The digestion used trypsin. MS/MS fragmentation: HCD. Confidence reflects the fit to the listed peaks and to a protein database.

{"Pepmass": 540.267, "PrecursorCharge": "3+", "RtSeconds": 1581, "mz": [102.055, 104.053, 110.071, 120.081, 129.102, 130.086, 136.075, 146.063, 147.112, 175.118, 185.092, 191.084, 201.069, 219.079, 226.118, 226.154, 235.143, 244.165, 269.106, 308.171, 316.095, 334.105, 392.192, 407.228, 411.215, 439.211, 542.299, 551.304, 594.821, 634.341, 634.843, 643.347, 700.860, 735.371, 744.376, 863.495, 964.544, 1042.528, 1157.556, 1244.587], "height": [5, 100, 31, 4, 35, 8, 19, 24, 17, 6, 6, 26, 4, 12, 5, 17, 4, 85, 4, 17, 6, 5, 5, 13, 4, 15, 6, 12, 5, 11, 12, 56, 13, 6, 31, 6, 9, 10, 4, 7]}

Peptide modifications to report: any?
Modifications to report: none.

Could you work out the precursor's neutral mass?
Evaluating 3 × (m/z − 1.00728) gives 1617.779 Da.

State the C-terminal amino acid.
It is lysine (K).

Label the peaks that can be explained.
147.112 → y1+ +K
244.165 → y2+ +P
407.228 → y3+ +Y
863.495 → y7+
964.544 → y8+ +T
551.304 → y9++ +H
594.821 → y10++ +S
643.347 → y11++ +P
700.860 → y12++ +D
744.376 → y13++ +S
219.079 → b2+ +MS
334.105 → b3+ +D
129.102 → y1-H2O+
130.086 → y1-NH3+
226.154 → y2-H2O+
542.299 → y9-H2O++
634.341 → y11-H2O++
735.371 → y13-H2O++
201.069 → b2-H2O+
316.095 → b3-H2O+
191.084 → a2+
185.092 → int(PS)
104.053 → Imm-M
110.071 → Imm-H
136.075 → Imm-Y
634.843 → y11-H2O++ 13C

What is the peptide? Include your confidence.
  MSDPSHTTNKLYPK: secure, 99%

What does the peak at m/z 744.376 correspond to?
That's y13++ at m/z 744.376, in other words the last 13 residues (SDPSHTTNKLYPK), charge 2+.

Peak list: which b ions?
b2 and b3.

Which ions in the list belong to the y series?
y1, y2, y3, y7, y8, y9, y10, y11, y12 and y13.

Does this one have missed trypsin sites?
Yes; the enzyme missed 1, after K10.